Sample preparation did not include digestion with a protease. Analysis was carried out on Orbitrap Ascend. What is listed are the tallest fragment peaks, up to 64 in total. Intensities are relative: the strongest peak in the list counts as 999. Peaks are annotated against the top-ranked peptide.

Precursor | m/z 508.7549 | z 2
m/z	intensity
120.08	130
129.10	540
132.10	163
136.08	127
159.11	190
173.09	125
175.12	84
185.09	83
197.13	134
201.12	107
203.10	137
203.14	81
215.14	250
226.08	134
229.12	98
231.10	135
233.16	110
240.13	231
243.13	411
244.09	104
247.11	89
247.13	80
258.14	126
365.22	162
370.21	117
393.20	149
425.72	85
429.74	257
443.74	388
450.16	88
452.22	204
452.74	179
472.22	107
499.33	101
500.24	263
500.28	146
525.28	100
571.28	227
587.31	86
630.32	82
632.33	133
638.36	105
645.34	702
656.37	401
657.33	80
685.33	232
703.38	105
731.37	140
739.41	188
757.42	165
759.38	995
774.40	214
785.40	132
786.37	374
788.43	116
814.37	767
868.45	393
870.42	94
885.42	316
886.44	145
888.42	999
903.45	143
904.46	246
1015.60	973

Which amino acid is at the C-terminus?
It is leucine or isoleucine (L/I).

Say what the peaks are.
132.10 y(1), 203.14 y(2), 731.37 y(7), 472.22 b(4), 571.28 b(5), 685.33 b(6), 814.37 b(7), 885.42 b(8), 786.37 a(7), 500.24 prec-NH3^2+

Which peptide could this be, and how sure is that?
REEGVNEAL (99%)

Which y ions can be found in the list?
y1, y2 and y7.

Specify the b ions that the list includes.
b4, b5, b6, b7 and b8.

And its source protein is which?
Protein ELYS (AHCTF1, Q8WYP5), residues 366 to 374.